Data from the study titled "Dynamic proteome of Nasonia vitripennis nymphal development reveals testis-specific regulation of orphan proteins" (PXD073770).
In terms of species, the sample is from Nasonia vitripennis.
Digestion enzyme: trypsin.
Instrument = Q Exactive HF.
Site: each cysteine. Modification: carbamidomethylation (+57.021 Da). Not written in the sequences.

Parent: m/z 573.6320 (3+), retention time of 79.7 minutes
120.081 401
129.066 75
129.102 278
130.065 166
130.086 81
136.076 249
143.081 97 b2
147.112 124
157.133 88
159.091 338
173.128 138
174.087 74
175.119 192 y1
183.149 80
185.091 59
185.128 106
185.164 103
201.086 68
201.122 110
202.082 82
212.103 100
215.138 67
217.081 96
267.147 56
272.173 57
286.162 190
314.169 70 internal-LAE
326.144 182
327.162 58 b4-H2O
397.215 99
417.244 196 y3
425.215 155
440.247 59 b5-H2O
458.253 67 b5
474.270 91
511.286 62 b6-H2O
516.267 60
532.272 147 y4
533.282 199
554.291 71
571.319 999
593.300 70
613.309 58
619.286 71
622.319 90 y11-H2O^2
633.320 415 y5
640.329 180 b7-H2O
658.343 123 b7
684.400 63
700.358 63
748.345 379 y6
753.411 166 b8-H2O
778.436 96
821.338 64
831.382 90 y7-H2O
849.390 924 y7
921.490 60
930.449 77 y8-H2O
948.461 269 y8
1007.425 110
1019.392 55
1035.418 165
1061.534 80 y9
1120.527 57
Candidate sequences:
  AATTLAEIVTDTDLER, confident, 99%
Modified residues: none | Intensity explained: 39% | Backbone bonds with an ion: 10 of 15 | Precursor neutral mass: 1717.874 Da